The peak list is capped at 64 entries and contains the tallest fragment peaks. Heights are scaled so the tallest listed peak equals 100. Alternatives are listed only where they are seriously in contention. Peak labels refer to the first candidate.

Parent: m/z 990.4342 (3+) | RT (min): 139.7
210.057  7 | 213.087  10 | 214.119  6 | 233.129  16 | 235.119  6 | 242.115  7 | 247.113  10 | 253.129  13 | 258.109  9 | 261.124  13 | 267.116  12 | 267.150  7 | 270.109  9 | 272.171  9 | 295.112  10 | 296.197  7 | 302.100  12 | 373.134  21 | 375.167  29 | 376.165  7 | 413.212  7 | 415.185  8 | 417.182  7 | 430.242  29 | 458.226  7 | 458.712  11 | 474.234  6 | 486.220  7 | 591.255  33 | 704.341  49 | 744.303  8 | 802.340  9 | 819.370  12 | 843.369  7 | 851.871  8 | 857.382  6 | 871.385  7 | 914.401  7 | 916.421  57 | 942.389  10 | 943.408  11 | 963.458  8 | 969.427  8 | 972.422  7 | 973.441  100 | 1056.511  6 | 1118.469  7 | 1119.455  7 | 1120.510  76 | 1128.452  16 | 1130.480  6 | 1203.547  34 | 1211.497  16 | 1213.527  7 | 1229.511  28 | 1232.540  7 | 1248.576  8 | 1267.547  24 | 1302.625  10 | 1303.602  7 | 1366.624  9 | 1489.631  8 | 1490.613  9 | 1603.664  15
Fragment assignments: -
Proposed sequence: no reliable match
Measured neutral mass: 2968.281 Da

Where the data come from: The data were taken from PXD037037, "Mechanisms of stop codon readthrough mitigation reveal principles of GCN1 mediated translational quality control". Species listed for the study: Caenorhabditis elegans and Homo sapiens. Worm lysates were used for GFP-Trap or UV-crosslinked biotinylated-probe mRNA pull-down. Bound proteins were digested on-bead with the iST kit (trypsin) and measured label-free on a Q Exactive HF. The proteins had been digested by trypsin. Instrument: Q Exactive HF (fragmentation by HCD).